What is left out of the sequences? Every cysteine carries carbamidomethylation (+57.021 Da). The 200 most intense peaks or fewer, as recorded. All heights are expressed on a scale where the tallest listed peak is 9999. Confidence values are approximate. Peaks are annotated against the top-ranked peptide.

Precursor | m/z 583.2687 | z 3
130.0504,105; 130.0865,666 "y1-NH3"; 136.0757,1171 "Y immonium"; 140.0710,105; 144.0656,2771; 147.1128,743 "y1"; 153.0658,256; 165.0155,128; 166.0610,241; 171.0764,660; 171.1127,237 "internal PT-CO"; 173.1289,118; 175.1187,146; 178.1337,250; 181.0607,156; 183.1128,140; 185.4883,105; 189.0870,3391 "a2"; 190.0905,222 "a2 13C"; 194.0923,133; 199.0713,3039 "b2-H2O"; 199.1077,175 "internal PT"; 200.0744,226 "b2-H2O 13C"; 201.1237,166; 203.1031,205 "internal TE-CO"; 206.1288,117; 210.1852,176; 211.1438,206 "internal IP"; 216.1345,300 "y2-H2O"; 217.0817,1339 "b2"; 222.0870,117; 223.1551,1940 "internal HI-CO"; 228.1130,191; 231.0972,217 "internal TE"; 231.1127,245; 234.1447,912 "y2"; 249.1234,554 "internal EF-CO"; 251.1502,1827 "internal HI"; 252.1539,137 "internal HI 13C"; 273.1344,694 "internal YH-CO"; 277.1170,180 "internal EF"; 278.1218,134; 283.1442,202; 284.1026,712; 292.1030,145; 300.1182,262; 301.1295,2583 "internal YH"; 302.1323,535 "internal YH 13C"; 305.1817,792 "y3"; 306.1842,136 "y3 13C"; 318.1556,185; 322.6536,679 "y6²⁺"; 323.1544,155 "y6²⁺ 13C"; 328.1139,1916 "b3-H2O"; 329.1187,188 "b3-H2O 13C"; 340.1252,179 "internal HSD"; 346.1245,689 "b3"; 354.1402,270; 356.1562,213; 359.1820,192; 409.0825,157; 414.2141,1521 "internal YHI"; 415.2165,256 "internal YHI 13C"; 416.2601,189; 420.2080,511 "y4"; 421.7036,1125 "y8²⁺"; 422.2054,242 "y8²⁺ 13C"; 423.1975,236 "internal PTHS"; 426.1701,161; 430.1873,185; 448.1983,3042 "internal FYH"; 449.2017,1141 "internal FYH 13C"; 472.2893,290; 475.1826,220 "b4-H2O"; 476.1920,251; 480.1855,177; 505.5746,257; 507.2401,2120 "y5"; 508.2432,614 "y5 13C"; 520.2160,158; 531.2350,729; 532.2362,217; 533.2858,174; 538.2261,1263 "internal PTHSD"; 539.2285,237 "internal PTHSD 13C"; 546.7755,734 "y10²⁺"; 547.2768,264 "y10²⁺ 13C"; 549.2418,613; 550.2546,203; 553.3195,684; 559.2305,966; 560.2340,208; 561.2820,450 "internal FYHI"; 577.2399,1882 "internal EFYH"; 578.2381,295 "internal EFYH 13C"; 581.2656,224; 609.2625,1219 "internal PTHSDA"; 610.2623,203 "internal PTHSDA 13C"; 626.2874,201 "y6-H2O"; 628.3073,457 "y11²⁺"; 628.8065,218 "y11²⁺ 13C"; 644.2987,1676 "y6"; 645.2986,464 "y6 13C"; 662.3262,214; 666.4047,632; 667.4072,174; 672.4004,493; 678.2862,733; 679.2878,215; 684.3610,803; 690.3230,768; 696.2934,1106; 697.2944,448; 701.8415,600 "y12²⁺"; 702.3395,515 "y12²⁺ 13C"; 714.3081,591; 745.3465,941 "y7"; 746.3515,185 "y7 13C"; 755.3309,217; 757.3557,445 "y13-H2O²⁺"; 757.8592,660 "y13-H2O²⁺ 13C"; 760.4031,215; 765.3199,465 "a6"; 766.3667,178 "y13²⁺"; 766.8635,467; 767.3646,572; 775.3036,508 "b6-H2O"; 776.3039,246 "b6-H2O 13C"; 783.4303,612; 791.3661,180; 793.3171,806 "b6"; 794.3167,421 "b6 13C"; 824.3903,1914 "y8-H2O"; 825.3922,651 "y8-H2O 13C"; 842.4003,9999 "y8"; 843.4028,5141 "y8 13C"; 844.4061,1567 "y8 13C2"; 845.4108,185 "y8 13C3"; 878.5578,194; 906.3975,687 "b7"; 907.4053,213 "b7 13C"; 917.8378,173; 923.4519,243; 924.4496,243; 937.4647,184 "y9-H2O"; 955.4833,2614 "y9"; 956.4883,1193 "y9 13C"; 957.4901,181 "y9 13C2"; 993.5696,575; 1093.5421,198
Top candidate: N(deam)TEFYHIPTHSDASK
Estimated confidence: 0.99
Other contenders: none
Mods: deamidation on N1
Precursor error: -0.4 ppm
Intensity explained: 76%
Bonds covered: 13 of 14
Protein match: PDZ and LIM domain protein 5 (Pdlim5, Q8CI51)
Protein positions: 247-261
Species: Mus musculus
Precursor neutral mass: 1746.784 Da

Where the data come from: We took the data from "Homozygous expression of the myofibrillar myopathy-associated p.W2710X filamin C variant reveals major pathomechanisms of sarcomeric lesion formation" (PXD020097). The sample was obtained from Mus musculus. Recorded for this sample: material: soleus muscle fiber sarcoplasm, laser-microdissected; extract: tryptic digest. Protease: trypsin. Analysis was carried out on Q Exactive.